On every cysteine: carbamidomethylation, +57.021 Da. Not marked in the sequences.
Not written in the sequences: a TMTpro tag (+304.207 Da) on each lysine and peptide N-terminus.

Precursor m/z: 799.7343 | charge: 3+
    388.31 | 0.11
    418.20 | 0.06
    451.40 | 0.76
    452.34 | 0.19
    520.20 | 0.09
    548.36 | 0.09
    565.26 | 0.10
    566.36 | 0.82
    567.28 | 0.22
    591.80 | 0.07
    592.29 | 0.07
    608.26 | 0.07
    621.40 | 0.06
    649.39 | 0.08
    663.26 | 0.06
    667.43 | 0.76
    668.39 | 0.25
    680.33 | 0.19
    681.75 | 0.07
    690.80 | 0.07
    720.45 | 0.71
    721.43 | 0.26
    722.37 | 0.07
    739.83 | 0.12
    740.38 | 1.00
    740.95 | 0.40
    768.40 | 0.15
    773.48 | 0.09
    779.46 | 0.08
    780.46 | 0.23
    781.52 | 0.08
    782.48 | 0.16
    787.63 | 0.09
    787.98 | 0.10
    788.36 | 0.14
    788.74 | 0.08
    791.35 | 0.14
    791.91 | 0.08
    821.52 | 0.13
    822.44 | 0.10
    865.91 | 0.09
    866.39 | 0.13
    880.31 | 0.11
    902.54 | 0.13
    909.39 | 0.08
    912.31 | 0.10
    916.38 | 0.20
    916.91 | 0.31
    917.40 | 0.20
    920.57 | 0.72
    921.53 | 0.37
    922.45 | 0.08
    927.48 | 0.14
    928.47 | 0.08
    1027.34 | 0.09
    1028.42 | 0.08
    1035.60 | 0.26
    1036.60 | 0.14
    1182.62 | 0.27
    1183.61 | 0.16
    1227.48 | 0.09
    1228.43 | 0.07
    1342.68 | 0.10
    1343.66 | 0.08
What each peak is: 566.36 -> y2, 667.43 -> y3, 451.40 -> y1, 920.57 -> b6, 720.45 -> b4, 921.53 -> b6 isotope, 916.91 -> b13²⁺, 1182.62 -> b8, 1035.60 -> b7, 721.43 -> b4 isotope, 668.39 -> y3 isotope, 567.28 -> y2 isotope, 452.34 -> y1 isotope, 1183.61 -> b8 isotope, 927.48 -> y5, 1036.60 -> b7 isotope, 902.54 -> b6-H2O, 866.39 -> b12²⁺, 821.52 -> b5, 739.83 -> y9²⁺, 1342.68 -> b9, 548.36 -> y2-H2O, 520.20 -> b2, 1343.66 -> b9 isotope, 928.47 -> y5 isotope, 649.39 -> y3-H2O, 608.26 -> y7²⁺, 591.80 -> b8²⁺, 681.75 -> y8²⁺, 621.40 -> b3
Peptide: SQTVTVDFCQEMTDK
Conf.: 0.99
PTMs: only the fixed ones
Chemical formula: C89[13C]14H167N21[15N]4O35S2
Monoisotopic mass: 2396.1849 Da
Precursor mass error: -1.6 ppm
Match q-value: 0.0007
Protein match: Transcription regulator protein BACH2 (BACH2, Q9BYV9)
Species: Homo sapiens
Stretches of unproven order: S1-Q2, E11-M12

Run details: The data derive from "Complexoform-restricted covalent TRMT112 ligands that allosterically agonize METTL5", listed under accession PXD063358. The sample derives from Homo sapiens. Chemical proteomic (activity-based protein profiling) study of bicyclopyrrolidine acrylamide stereoprobes to find proteins they engage stereoselectively in human cancer cells, leading to a TRMT112 ligand that acts only in the METTL5 complex. These runs are fractions of one TMT multiplex from protein-directed ABPP in Ramos cells pretreated with non-alkyne competitors or DMSO and then with stereomatched alkyne probes. Proteins were subjected to digestion with trypsin. Fragmentation = CID. Fragment tolerance: 0.5 m/z.